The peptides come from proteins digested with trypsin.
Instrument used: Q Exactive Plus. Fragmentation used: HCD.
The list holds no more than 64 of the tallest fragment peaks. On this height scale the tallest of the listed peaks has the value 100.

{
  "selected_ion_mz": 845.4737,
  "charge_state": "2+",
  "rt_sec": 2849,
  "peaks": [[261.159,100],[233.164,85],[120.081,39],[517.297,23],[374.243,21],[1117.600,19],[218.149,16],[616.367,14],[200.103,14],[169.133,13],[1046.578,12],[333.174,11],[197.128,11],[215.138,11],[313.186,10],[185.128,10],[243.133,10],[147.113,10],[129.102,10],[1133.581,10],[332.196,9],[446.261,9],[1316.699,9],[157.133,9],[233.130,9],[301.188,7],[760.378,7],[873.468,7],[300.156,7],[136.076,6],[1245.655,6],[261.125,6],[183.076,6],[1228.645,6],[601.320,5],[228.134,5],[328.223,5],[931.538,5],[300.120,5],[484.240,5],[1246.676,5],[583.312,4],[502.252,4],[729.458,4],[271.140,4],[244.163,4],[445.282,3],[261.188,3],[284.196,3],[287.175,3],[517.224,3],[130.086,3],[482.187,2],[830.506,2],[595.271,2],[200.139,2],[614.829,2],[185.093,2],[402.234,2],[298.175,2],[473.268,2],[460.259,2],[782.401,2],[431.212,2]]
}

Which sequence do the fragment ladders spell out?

The precursor at m/z 845.4737 with charge 2+ has a neutral mass of 1688.933 Da.

y series, reading in from the C-terminus, initial value water plus a proton (19.018):
y1 147.113: +128.095 = K
y2 218.149: +71.036 = A
y3 333.174: +115.025 = D
y4 446.261: +113.087 = L/I
y5 517.297: +71.036 = A
y6 616.367: +99.070 = V
y7 729.458: +113.091 = L/I
y8 830.506: +101.048 = T
y9 931.538: +101.032 = T
y10 1046.578: +115.040 = D
y11 1117.600: +71.022 = A
y12 1245.655: +128.055 = Q
y13 1316.699: +71.044 = A
Remaining mass between the last y ion and MH+: 373.24 = an unread stretch

Stepping through the b ions from the N-terminus, beginning from a proton (1.007):
b2 261.159: +260.152 = tentatively F + L/I, order unknown
b3 374.243: +113.084 = L/I
b4 445.282: +71.039 = A

That gives <260.152>LAQADTTLVALDAK; these steps do not settle the rest. Each L may be isoleucine.

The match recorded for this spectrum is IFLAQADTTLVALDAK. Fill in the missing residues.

IF accounts for the 260.152 gap (calc. 260.152).
The peptide's calculated mass is 1688.935 Da.

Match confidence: confident, 99%
Peak labels: [(120.081, "immonium F"), (129.102, "y1-H2O"), (130.086, "y1-NH3"), (147.113, "y1"), (157.133, "internal-LA-CO"), (185.128, "internal-LA"), (197.128, "internal-TL-H2O"), (200.103, "internal-AQ"), (200.139, "y2-H2O"), (215.138, "internal-TL"), (218.149, "y2"), (233.164, "a2"), (261.159, "b2"), (271.140, "internal-AQA"), (284.196, "internal-LVA"), (300.156, "internal-ALD"), (313.186, "internal-LAQ"), (332.196, "internal-FLA"), (333.174, "y3"), (374.243, "b3"), (431.212, "internal-DTTL"), (445.282, "b4"), (446.261, "y4"), (517.297, "y5"), (614.829, "y12-NH3++"), (616.367, "y6"), (729.458, "y7"), (830.506, "y8"), (931.538, "y9"), (1046.578, "y10"), (1117.600, "y11"), (1228.645, "y12-NH3"), (1245.655, "y12"), (1316.699, "y13")]